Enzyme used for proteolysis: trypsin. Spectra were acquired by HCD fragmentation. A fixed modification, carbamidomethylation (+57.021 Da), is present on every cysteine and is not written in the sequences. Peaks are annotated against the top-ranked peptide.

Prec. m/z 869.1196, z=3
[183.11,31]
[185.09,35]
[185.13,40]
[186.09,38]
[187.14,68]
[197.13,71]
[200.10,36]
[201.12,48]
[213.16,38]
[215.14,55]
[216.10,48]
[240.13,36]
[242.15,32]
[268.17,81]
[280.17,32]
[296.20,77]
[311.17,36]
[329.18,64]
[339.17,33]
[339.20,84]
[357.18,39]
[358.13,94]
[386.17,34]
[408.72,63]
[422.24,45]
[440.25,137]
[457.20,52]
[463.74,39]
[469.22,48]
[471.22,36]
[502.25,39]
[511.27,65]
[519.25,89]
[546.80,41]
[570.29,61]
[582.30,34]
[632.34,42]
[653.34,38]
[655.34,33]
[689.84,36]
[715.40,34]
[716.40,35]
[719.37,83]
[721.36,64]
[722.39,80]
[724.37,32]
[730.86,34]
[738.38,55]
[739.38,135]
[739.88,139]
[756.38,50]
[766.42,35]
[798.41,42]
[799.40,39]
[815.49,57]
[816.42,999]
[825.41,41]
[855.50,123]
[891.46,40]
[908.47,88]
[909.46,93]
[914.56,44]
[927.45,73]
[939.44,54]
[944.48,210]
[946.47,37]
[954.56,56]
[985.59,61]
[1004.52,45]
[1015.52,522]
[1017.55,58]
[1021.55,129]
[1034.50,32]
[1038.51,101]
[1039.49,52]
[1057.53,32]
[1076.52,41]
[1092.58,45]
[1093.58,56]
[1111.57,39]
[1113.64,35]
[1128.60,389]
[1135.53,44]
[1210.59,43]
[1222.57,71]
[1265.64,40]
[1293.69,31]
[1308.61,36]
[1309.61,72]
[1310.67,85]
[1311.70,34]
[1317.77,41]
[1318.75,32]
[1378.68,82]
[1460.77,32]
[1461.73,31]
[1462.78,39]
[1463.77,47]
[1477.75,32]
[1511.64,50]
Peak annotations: 519.25 y4; 632.34 y5 +L; 719.37 y6 +S; 816.42 y7 +P; 408.72 y7^2+; 944.48 y8 +Q; 1015.52 y9 +A; 1128.60 y10 +I; 268.17 b3 +APV; 339.20 b4 +A; 440.25 b5 +T; 722.39 b8 +PAN; 908.47 b9 +W; 1021.55 b10 +I; 1092.58 b11 +A; 1378.68 b14 +GDN; 1477.75 b15 +V; 798.41 y7-18; 799.40 y7-17; 927.45 y8-17; 463.74 y8-18^2+; 1111.57 y10-17; 422.24 b5-18; 1004.52 b10-17; 183.11 internal SL-18; 185.09 internal PS; 185.13 internal IA; 186.09 internal AN; 197.13 internal PV; 200.10 internal AQ; 201.12 internal SL; 213.16 internal VI; 216.10 internal SQ; 242.15 internal IAG; 311.17 internal LSQ-18; 329.18 internal LSQ; 357.18 internal IAGD; 386.17 internal GDNV; 469.22 internal PANW; 582.30 internal PANWI; 653.34 internal PANWIA; 1093.58 b11 13C
Proposed peptide: APVATPANWIAGDNVIAQPSLSQER (confident, 99%)
PTMs: none
Molecular formula: C114H181N33O37
Mass error: +2.8 ppm
Share of listed intensity explained: 58%
Backbone bonds with an ion: 15 of 24
Neutral mass: 2604.337 Da